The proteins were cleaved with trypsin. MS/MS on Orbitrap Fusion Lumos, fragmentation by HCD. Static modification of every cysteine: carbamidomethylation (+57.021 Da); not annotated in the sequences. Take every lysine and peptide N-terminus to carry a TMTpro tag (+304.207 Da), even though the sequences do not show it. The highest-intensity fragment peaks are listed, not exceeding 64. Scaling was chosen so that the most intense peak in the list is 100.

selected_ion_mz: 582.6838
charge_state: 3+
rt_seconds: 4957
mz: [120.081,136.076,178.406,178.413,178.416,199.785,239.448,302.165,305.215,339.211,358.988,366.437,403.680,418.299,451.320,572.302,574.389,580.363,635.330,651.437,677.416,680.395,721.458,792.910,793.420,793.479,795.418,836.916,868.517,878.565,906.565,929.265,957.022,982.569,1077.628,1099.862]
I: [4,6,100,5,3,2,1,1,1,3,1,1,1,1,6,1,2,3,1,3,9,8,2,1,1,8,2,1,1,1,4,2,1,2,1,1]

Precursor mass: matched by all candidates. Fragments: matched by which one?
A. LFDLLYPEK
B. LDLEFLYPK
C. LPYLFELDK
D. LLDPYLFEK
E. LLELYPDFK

Option A, LFDLLYPEK. Ion types: b and y; matched: 8 for A, 2 for B, 2 for C, 3 for D and 2 for E.

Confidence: near certain, 99%
Explained peaks:
- 451.320: y1 +K
- 580.363: y2 +E
- 677.416: y3 +P
- 339.211: y3++
- 418.299: b1 +L
- 680.395: b3 +FD
- 793.479: b4 +L
- 906.565: b5 +L
- 878.565: a5
- 120.081: Imm-F
- 136.076: Imm-Y
- 305.215: cleaved tag